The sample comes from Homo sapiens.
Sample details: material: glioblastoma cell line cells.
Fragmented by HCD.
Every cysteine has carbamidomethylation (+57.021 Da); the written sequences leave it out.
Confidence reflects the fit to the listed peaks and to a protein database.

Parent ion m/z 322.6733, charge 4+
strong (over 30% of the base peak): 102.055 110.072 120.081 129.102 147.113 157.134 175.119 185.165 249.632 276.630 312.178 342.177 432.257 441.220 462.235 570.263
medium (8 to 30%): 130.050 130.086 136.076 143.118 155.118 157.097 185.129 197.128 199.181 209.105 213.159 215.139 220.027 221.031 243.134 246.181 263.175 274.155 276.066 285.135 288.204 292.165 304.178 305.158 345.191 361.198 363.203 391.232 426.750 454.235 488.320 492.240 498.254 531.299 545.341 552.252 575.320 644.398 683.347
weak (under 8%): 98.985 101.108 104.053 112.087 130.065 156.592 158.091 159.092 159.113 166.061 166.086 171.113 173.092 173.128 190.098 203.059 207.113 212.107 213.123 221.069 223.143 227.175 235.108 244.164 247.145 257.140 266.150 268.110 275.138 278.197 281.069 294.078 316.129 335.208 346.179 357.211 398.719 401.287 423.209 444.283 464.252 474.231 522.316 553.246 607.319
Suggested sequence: KYAELLEEHR, secure, 99%
Modified residues: none; Elemental formula: C57H90N16O18; Theoretical neutral mass: 1286.6619 Da; Mass error: +1.7 ppm; Protein: Alpha-taxilin (TXLNA, P40222); Protein positions: 195-204; Taxon: Homo sapiens
Fragment assignments:
* 101.11 = a1
* 102.06 = imm. E
* 110.07 = imm. H
* 112.09 = imm. R-NH3
* 136.08 = imm. Y
* 156.59 = y2++
* 158.09 = y1-NH3
* 175.12 = y1
* 212.11 = y3-H2O++
* 266.15 = y6+++
* 274.16 = b2-H2O
* 275.14 = b2-NH3
* 276.63 = y4-H2O++
* 292.17 = b2
* 312.18 = y2
* 335.21 = a3
* 342.18 = y5++
* 345.19 = b3-H2O
* 346.18 = b3-NH3
* 363.20 = b3
* 398.72 = y6++
* 423.21 = y3-H2O
* 441.22 = y3
* 454.24 = y7-H2O++
* 464.25 = a4
* 474.23 = b4-H2O
* 492.24 = b4
* 552.25 = y4-H2O
* 570.26 = y4
* 683.35 = y5